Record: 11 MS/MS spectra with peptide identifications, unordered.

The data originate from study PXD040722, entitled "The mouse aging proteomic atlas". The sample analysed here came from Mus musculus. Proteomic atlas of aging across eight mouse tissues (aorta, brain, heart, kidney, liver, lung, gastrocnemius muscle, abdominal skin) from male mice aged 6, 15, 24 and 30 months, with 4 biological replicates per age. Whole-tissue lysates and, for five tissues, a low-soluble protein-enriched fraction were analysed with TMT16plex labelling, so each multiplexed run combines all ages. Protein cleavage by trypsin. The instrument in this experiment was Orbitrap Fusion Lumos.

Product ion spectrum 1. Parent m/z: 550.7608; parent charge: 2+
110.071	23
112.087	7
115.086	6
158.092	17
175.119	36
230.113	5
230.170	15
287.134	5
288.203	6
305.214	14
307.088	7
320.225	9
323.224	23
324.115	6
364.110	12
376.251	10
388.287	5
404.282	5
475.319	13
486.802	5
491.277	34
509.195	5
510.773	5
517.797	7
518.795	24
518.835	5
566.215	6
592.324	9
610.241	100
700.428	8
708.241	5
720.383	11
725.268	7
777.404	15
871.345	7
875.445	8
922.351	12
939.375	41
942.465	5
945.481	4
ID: [+304.2071]-ADTQGC[+45.9877]R, 0.90
Identified fragments:
110.071	23 (none)
112.087	7 (imm R-NH3)
115.086	6 (none)
158.092	17 (y1-NH3)
175.119	36 (y1)
230.113	5 (int TQ)
230.170	15 (none)
287.134	5 (int TQG)
288.203	6 (none)
305.214	14 (cleaved tag)
307.088	7 (y2-NH3)
320.225	9 (none)
323.224	23 (none)
324.115	6 (y2)
364.110	12 (y3-NH3)
376.251	10 (b1)
388.287	5 (none)
404.282	5 (none)
475.319	13 (none)
486.802	5 (none)
491.277	34 (b2)
509.195	5 (y4)
510.773	5 (none)
517.797	7 (none)
518.795	24 (none)
518.835	5 (none)
566.215	6 (none)
592.324	9 (b3)
610.241	100 (y5)
700.428	8 (none)
708.241	5 (y6-NH3)
720.383	11 (b4)
725.268	7 (y6)
777.404	15 (b5)
871.345	7 (none)
875.445	8 (none)
922.351	12 (none)
939.375	41 (none)
942.465	5 (none)
945.481	4 (none)

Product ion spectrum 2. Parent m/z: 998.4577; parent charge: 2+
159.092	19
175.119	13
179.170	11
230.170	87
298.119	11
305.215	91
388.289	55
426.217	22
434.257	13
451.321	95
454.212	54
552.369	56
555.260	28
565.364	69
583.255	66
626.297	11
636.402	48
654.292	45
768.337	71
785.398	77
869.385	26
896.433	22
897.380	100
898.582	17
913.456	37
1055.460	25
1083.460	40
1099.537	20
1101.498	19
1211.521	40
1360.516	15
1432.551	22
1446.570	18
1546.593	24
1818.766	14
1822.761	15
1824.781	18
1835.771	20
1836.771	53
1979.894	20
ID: [+304.2071]-C[+45.9877]EANEWQC[+45.9877]ANK[+304.2071], 0.90
Identified fragments:
159.092	19 (imm W)
175.119	13 (none)
179.170	11 (none)
230.170	87 (none)
298.119	11 (none)
305.215	91 (cleaved tag)
388.289	55 (none)
426.217	22 (a1)
434.257	13 (none)
451.321	95 (y1)
454.212	54 (b1)
552.369	56 (none)
555.260	28 (a2)
565.364	69 (y2)
583.255	66 (b2)
626.297	11 (a3)
636.402	48 (y3)
654.292	45 (b3)
768.337	71 (b4)
785.398	77 (y4)
869.385	26 (a5)
896.433	22 (y5-NH3)
897.380	100 (b5)
898.582	17 (none)
913.456	37 (y5)
1055.460	25 (a6)
1083.460	40 (b6)
1099.537	20 (y6)
1101.498	19 (none)
1211.521	40 (b7)
1360.516	15 (b8)
1432.551	22 (none)
1446.570	18 (none)
1546.593	24 (none)
1818.766	14 (none)
1822.761	15 (none)
1824.781	18 (none)
1835.771	20 (none)
1836.771	53 (none)
1979.894	20 (none)

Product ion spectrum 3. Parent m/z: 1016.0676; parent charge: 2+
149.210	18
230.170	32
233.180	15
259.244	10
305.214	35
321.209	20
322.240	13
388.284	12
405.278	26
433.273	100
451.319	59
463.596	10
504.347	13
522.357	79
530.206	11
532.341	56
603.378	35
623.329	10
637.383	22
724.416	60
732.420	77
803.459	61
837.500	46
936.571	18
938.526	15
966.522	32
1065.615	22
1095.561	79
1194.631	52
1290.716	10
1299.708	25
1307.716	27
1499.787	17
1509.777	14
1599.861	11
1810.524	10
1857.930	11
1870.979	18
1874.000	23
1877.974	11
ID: [TMTpro]-QVAEAYEVLSDAK[TMTpro], 0.99
Identified fragments:
149.210	18 (none)
230.170	32 (none)
233.180	15 (none)
259.244	10 (none)
305.214	35 (cleaved tag)
321.209	20 (none)
322.240	13 (none)
388.284	12 (none)
405.278	26 (a1)
433.273	100 (b1)
451.319	59 (y1)
463.596	10 (none)
504.347	13 (a2)
522.357	79 (y2)
530.206	11 (none)
532.341	56 (b2)
603.378	35 (b3)
623.329	10 (none)
637.383	22 (y3)
724.416	60 (y4)
732.420	77 (b4)
803.459	61 (b5)
837.500	46 (y5)
936.571	18 (y6)
938.526	15 (a6)
966.522	32 (b6)
1065.615	22 (y7)
1095.561	79 (b7)
1194.631	52 (b8)
1290.716	10 (none)
1299.708	25 (y9)
1307.716	27 (b9)
1499.787	17 (y11)
1509.777	14 (b11)
1599.861	11 (none)
1810.524	10 (none)
1857.930	11 (none)
1870.979	18 (none)
1874.000	23 (none)
1877.974	11 (none)

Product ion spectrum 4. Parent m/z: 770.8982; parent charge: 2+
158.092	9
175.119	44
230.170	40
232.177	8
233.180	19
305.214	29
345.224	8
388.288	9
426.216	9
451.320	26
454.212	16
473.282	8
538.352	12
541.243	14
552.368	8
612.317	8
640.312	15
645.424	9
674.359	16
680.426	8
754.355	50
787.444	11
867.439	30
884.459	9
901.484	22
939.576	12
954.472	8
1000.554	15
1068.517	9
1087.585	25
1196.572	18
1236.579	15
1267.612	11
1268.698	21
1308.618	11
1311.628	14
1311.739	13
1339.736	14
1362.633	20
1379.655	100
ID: [+304.2071]-C[+45.9877]SVNISNQAVR, 0.90
Identified fragments:
158.092	9 (y1-NH3)
175.119	44 (y1)
230.170	40 (none)
232.177	8 (none)
233.180	19 (none)
305.214	29 (cleaved tag)
345.224	8 (y3)
388.288	9 (none)
426.216	9 (a1)
451.320	26 (none)
454.212	16 (b1)
473.282	8 (y4)
538.352	12 (none)
541.243	14 (b2)
552.368	8 (none)
612.317	8 (a3)
640.312	15 (b3)
645.424	9 (none)
674.359	16 (y6)
680.426	8 (none)
754.355	50 (b4)
787.444	11 (y7)
867.439	30 (b5)
884.459	9 (y8-NH3)
901.484	22 (y8)
939.576	12 (none)
954.472	8 (b6)
1000.554	15 (y9)
1068.517	9 (b7)
1087.585	25 (y10)
1196.572	18 (b8)
1236.579	15 (none)
1267.612	11 (b9)
1268.698	21 (none)
1308.618	11 (none)
1311.628	14 (none)
1311.739	13 (none)
1339.736	14 (none)
1362.633	20 (none)
1379.655	100 (none)

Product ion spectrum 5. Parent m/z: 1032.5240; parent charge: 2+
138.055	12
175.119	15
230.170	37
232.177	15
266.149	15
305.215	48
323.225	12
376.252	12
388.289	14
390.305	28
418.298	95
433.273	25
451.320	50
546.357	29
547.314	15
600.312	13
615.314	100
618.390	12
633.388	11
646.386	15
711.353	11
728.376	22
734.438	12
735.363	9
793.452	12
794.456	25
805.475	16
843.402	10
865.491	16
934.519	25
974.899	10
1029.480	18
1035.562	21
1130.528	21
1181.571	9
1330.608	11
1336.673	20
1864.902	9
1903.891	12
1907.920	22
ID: [+304.2071]-LQSTAETWDQC[+45.9877]K[+304.2071], 0.90
Identified fragments:
138.055	12 (none)
175.119	15 (none)
230.170	37 (none)
232.177	15 (none)
266.149	15 (none)
305.215	48 (cleaved tag)
323.225	12 (none)
376.252	12 (none)
388.289	14 (none)
390.305	28 (a1)
418.298	95 (b1)
433.273	25 (none)
451.320	50 (y1)
546.357	29 (b2)
547.314	15 (none)
600.312	13 (y2)
615.314	100 (none)
618.390	12 (none)
633.388	11 (b3)
646.386	15 (none)
711.353	11 (y3-NH3)
728.376	22 (y3)
734.438	12 (b4)
735.363	9 (none)
793.452	12 (none)
794.456	25 (none)
805.475	16 (b5)
843.402	10 (y4)
865.491	16 (none)
934.519	25 (b6)
974.899	10 (none)
1029.480	18 (y5)
1035.562	21 (b7)
1130.528	21 (y6)
1181.571	9 (none)
1330.608	11 (y8)
1336.673	20 (b9)
1864.902	9 (none)
1903.891	12 (none)
1907.920	22 (none)

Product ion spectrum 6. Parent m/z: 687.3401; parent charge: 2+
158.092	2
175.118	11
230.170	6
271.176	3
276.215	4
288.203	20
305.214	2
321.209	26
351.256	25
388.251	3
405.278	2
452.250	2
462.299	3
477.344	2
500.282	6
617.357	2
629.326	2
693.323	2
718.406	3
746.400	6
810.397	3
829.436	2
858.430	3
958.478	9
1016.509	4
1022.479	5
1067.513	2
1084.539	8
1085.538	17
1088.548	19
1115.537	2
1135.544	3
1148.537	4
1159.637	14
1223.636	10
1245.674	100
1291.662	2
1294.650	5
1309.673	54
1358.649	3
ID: [TMTpro]-M[Oxidation]QTEM[Oxidation]ELR, 0.90
Identified fragments:
158.092	2 (y1-NH3)
175.118	11 (y1)
230.170	6 (none)
271.176	3 (y2-NH3)
276.215	4 (none)
288.203	20 (y2)
305.214	2 (cleaved tag)
321.209	26 (none)
351.256	25 (none)
388.251	3 (none)
405.278	2 (none)
452.250	2 (b1)
462.299	3 (none)
477.344	2 (none)
500.282	6 (y4-CH4SO)
617.357	2 (b3-CH4SO)
629.326	2 (y5-CH4SO)
693.323	2 (y5)
718.406	3 (none)
746.400	6 (b4-CH4SO)
810.397	3 (b4)
829.436	2 (none)
858.430	3 (y7-CH4SO)
958.478	9 (none)
1016.509	4 (none)
1022.479	5 (b6-CH4SO)
1067.513	2 (none)
1084.539	8 (none)
1085.538	17 (none)
1088.548	19 (none)
1115.537	2 (none)
1135.544	3 (none)
1148.537	4 (none)
1159.637	14 (none)
1223.636	10 (none)
1245.674	100 (none)
1291.662	2 (none)
1294.650	5 (none)
1309.673	54 (none)
1358.649	3 (none)

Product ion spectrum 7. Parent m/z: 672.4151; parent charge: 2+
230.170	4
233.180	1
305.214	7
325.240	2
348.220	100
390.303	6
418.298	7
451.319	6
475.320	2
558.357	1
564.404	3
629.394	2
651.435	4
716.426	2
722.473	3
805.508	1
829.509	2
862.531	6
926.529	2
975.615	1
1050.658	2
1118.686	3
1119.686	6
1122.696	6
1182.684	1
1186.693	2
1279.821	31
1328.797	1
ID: [TMTpro]-IGM[Oxidation]ASLK[TMTpro], 0.85; or something unlisted, 0.15
Identified fragments:
230.170	4 (none)
233.180	1 (none)
305.214	7 (cleaved tag)
325.240	2 (none)
348.220	100 (none)
390.303	6 (a1)
418.298	7 (b1)
451.319	6 (y1)
475.320	2 (b2)
558.357	1 (b3-CH4SO)
564.404	3 (y2)
629.394	2 (b4-CH4SO)
651.435	4 (y3)
716.426	2 (b5-CH4SO)
722.473	3 (y4)
805.508	1 (y5-CH4SO)
829.509	2 (b6-CH4SO)
862.531	6 (y6-CH4SO)
926.529	2 (y6)
975.615	1 (none)
1050.658	2 (none)
1118.686	3 (none)
1119.686	6 (none)
1122.696	6 (none)
1182.684	1 (none)
1186.693	2 (none)
1279.821	31 (none)
1328.797	1 (none)

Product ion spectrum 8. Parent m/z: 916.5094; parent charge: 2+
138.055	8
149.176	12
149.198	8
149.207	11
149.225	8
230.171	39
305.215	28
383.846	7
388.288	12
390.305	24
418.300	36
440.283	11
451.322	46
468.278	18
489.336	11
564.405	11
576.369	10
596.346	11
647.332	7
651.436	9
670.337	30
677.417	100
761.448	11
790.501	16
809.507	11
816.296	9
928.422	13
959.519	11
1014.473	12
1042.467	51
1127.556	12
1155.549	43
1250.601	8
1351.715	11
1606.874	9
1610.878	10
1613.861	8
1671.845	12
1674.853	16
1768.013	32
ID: [TMTpro]-IASANM[Oxidation]DGTSLK[TMTpro], 0.99
Identified fragments:
138.055	8 (none)
149.176	12 (none)
149.198	8 (none)
149.207	11 (none)
149.225	8 (none)
230.171	39 (none)
305.215	28 (cleaved tag)
383.846	7 (none)
388.288	12 (none)
390.305	24 (a1)
418.300	36 (b1)
440.283	11 (none)
451.322	46 (y1)
468.278	18 (none)
489.336	11 (b2)
564.405	11 (y2)
576.369	10 (b3)
596.346	11 (none)
647.332	7 (none)
651.436	9 (y3)
670.337	30 (none)
677.417	100 (none)
761.448	11 (b5)
790.501	16 (none)
809.507	11 (y5)
816.296	9 (none)
928.422	13 (none)
959.519	11 (b7-CH4SO)
1014.473	12 (none)
1042.467	51 (none)
1127.556	12 (none)
1155.549	43 (none)
1250.601	8 (b10-H2O)
1351.715	11 (none)
1606.874	9 (none)
1610.878	10 (none)
1613.861	8 (none)
1671.845	12 (none)
1674.853	16 (none)
1768.013	32 (none)

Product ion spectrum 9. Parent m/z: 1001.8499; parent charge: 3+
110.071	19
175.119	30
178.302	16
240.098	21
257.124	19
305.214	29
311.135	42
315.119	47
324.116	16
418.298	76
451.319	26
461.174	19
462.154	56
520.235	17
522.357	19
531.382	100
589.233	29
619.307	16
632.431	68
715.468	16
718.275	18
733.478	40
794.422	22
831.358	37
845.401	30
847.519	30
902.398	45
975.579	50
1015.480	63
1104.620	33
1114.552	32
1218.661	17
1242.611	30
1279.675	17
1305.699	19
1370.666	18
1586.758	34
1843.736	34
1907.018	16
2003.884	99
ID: [+304.2071]-LITTNQENSLSQQQVLALEQHC[+45.9877]R, 0.90
Identified fragments:
110.071	19 (imm H)
175.119	30 (y1)
178.302	16 (none)
240.098	21 (none)
257.124	19 (int QQ)
305.214	29 (cleaved tag)
311.135	42 (none)
315.119	47 (none)
324.116	16 (y2)
418.298	76 (b1)
451.319	26 (none)
461.174	19 (y3)
462.154	56 (none)
520.235	17 (none)
522.357	19 (none)
531.382	100 (b2)
589.233	29 (y4)
619.307	16 (none)
632.431	68 (b3)
715.468	16 (b4-H2O)
718.275	18 (y5)
733.478	40 (b4)
794.422	22 (none)
831.358	37 (y6)
845.401	30 (none)
847.519	30 (b5)
902.398	45 (y7)
975.579	50 (b6)
1015.480	63 (y8)
1104.620	33 (b7)
1114.552	32 (y9)
1218.661	17 (b8)
1242.611	30 (y10)
1279.675	17 (none)
1305.699	19 (b9)
1370.666	18 (y11)
1586.758	34 (none)
1843.736	34 (none)
1907.018	16 (none)
2003.884	99 (none)

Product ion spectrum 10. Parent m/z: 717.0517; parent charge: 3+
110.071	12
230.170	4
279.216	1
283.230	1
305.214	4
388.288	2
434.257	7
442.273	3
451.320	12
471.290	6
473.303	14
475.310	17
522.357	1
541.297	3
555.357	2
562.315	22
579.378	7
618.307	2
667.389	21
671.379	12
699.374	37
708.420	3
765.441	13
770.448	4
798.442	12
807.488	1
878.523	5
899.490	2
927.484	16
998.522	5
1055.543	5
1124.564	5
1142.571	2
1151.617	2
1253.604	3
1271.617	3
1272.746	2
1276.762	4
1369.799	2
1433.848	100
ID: [TMTpro]-EQHVEAGSELGEQK[TMTpro], 0.99
Identified fragments:
110.071	12 (imm H)
230.170	4 (none)
279.216	1 (none)
283.230	1 (none)
305.214	4 (cleaved tag)
388.288	2 (none)
434.257	7 (b1)
442.273	3 (none)
451.320	12 (y1)
471.290	6 (none)
473.303	14 (none)
475.310	17 (none)
522.357	1 (none)
541.297	3 (none)
555.357	2 (none)
562.315	22 (b2)
579.378	7 (y2)
618.307	2 (none)
667.389	21 (none)
671.379	12 (a3)
699.374	37 (b3)
708.420	3 (y3)
765.441	13 (y4)
770.448	4 (a4)
798.442	12 (b4)
807.488	1 (none)
878.523	5 (y5)
899.490	2 (a5)
927.484	16 (b5)
998.522	5 (b6)
1055.543	5 (b7)
1124.564	5 (b8-H2O)
1142.571	2 (b8)
1151.617	2 (y8)
1253.604	3 (b9-H2O)
1271.617	3 (b9)
1272.746	2 (none)
1276.762	4 (none)
1369.799	2 (none)
1433.848	100 (none)

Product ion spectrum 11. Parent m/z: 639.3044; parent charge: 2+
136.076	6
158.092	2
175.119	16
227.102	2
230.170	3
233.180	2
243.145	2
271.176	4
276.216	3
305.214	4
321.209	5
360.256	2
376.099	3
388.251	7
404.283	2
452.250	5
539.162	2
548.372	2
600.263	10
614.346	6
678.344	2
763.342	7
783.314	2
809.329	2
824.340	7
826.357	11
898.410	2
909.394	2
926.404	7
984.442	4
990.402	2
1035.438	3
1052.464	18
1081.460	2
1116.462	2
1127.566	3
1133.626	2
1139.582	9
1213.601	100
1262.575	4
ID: [+304.2071]-M[+15.9949]PEC[+45.9877]YIR, 0.90
Identified fragments:
136.076	6 (imm Y)
158.092	2 (y1-NH3)
175.119	16 (y1)
227.102	2 (none)
230.170	3 (none)
233.180	2 (none)
243.145	2 (none)
271.176	4 (y2-NH3)
276.216	3 (none)
305.214	4 (cleaved tag)
321.209	5 (none)
360.256	2 (none)
376.099	3 (int PEC[+45.9877])
388.251	7 (none)
404.283	2 (none)
452.250	5 (b1)
539.162	2 (int PEC[+45.9877]Y)
548.372	2 (none)
600.263	10 (y4)
614.346	6 (b3-CH4SO)
678.344	2 (b3)
763.342	7 (b4-CH4SO)
783.314	2 (none)
809.329	2 (b4-H2O)
824.340	7 (none)
826.357	11 (y6)
898.410	2 (none)
909.394	2 (none)
926.404	7 (b5-CH4SO)
984.442	4 (none)
990.402	2 (b5)
1035.438	3 (none)
1052.464	18 (none)
1081.460	2 (none)
1116.462	2 (none)
1127.566	3 (none)
1133.626	2 (none)
1139.582	9 (none)
1213.601	100 (none)
1262.575	4 (none)